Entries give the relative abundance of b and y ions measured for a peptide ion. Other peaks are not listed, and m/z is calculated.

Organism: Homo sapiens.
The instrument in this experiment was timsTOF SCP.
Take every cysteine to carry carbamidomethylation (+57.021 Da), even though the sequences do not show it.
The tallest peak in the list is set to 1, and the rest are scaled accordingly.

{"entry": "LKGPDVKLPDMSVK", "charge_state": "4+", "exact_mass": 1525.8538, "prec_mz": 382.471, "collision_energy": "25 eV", "mz": [643.34,789.42,566.31,676.33,851.53,333.21,511.29,610.36,738.45,579.28,464.25], "I": [1.000,0.708,0.684,0.637,0.515,0.462,0.438,0.322,0.292,0.228,0.222], "assignment": ["y12++","y7","y10++","y6","b8","y3","b5","b6","b7","y5","y4"]}

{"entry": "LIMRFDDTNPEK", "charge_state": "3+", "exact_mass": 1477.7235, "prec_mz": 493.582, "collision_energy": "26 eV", "mz": [626.78,446.22,683.33,561.26,276.16,891.44,602.29,514.32,373.21], "I": [1.000,0.734,0.720,0.686,0.615,0.594,0.566,0.518,0.322], "assignment": ["y10++","b7++","y11++","y9++","y2","b7","b10++","b4","y3"]}

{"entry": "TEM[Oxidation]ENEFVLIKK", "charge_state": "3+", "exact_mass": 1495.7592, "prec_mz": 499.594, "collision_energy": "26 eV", "mz": [374.26,388.29,897.33,600.44,633.84,378.13,621.22,275.21,501.38,747.51,1119.64,750.26,698.36], "I": [1.000,0.835,0.781,0.726,0.699,0.658,0.568,0.562,0.541,0.473,0.466,0.418,0.288], "assignment": ["y6++","y3","b7","y5","y10++","b3","b5","y2","y4","y6","y9","b6","y11++"]}

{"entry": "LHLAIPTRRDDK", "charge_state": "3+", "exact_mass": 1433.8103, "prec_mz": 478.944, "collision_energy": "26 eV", "mz": [592.84,536.30,587.35,364.23,661.37,500.78,251.15,435.27,887.47], "I": [1.000,0.388,0.311,0.301,0.286,0.244,0.227,0.203,0.133], "assignment": ["y10++","y9++","b10++","b3","y11++","y8++","b2","b4","y7"]}

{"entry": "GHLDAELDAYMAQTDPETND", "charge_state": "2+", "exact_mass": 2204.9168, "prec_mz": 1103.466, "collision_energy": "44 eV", "mz": [575.23,349.14,690.26,494.24,922.43,736.36,919.36,990.40,791.31], "I": [1.000,0.776,0.441,0.428,0.401,0.243,0.211,0.204,0.184], "assignment": ["y5","y3","y6","b5","b9","b7","y8","y9","y7"]}

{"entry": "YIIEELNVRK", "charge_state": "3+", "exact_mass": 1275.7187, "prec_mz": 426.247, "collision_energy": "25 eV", "mz": [444.25,277.15,315.21,519.28,758.45,402.28,557.33,500.79,629.41,303.21,761.41,516.33,887.49,1000.58,648.32], "I": [1.000,0.872,0.848,0.760,0.667,0.603,0.603,0.538,0.491,0.438,0.433,0.386,0.339,0.222,0.053], "assignment": ["y7++","b2","y5++","b4","y6","y3","y9++","y8++","y5","y2","b6","y4","y7","y8","b5"]}

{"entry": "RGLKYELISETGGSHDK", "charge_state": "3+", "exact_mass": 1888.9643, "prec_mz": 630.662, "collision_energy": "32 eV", "mz": [374.21,543.25,430.75,600.27,917.40,455.31,399.20,487.30,486.23,1060.61,701.32,262.14,830.36,327.21,747.41,1030.48,860.50], "I": [1.000,0.793,0.788,0.621,0.565,0.535,0.505,0.480,0.465,0.419,0.394,0.369,0.333,0.308,0.227,0.222,0.126], "assignment": ["b6++","y5","b7++","y6","y9","b4","y3","b8++","y4","b9","y7","y2","y8","b3","b6","y10","b7"]}

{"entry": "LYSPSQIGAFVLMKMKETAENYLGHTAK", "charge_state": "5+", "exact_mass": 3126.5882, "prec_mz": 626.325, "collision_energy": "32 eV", "mz": [257.14,676.33,513.28,903.47,626.36,364.19,1032.51,789.43,917.47,313.68,1204.60], "I": [1.000,0.693,0.488,0.488,0.482,0.464,0.398,0.307,0.223,0.145,0.133], "assignment": ["y5++","b6","y5","y8","y6","b3","y9","y7","b9","y6++","y11"]}

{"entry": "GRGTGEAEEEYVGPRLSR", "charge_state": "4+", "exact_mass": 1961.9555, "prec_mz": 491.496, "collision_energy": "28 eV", "mz": [603.32,262.15,343.21,392.74,667.84,538.80,703.36,758.34,590.25,271.15,474.27,558.26,784.48,1334.67,429.22,629.30], "I": [1.000,0.750,0.701,0.674,0.641,0.603,0.571,0.543,0.478,0.467,0.391,0.353,0.337,0.293,0.283,0.207], "assignment": ["y10++","y2","y6++","y7++","y11++","y9++","y12++","b8","b11++","b3","y8++","b6","y7","y11","b5","b7"]}

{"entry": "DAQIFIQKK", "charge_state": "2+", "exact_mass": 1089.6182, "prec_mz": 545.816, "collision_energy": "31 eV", "mz": [663.42,315.13,776.50,575.28,428.21,516.35,688.37,403.27], "I": [1.000,0.772,0.766,0.601,0.525,0.449,0.367,0.316], "assignment": ["y5","b3","y6","b5","b4","y4","b6","y3"]}

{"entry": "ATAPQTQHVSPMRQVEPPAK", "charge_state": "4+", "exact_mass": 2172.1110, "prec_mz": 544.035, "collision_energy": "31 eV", "mz": [541.30,412.26,341.18,768.43,570.29,620.33,576.81,669.86,738.39,916.98,462.77,852.95,315.20,1152.62,698.35], "I": [1.000,0.900,0.850,0.780,0.775,0.770,0.690,0.520,0.505,0.475,0.450,0.405,0.260,0.260,0.095], "assignment": ["y5","y4","b4","y7","b6","y11++","y10++","y12++","y13++","y16++","y8++","y15++","y3","y10","b7"]}

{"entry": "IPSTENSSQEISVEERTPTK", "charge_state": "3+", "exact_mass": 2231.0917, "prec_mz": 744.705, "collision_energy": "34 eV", "mz": [1073.47,602.36,1046.55,731.40,1060.01,1043.50], "I": [1.000,0.917,0.812,0.562,0.510,0.458], "assignment": ["b10","y5","y9","y6","y19++","b19++"]}

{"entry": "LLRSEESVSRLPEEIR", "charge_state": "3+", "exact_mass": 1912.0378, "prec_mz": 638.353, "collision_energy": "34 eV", "mz": [288.20,813.43,322.17,722.38,579.32,593.33,501.27,815.43,869.97,765.89,383.28,756.43,728.39,914.49,470.31,417.25,643.34,748.91,635.86], "I": [1.000,0.827,0.667,0.653,0.530,0.530,0.438,0.434,0.406,0.402,0.388,0.361,0.329,0.324,0.297,0.274,0.269,0.265,0.242], "assignment": ["y2","b14++","y5++","y12++","b10++","y10++","b9++","b7","b15++","y13++","b3","y6","b6","b8","b4","y3","y5","b13++","b11++"]}

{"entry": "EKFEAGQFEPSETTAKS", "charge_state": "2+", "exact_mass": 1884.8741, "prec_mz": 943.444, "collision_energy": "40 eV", "mz": [820.40,534.26,406.23,949.45,605.29,1066.48,790.37,507.28], "I": [1.000,0.930,0.746,0.702,0.693,0.605,0.562,0.088], "assignment": ["y8","b4","y4","y9","b5","b9","b7","y5"]}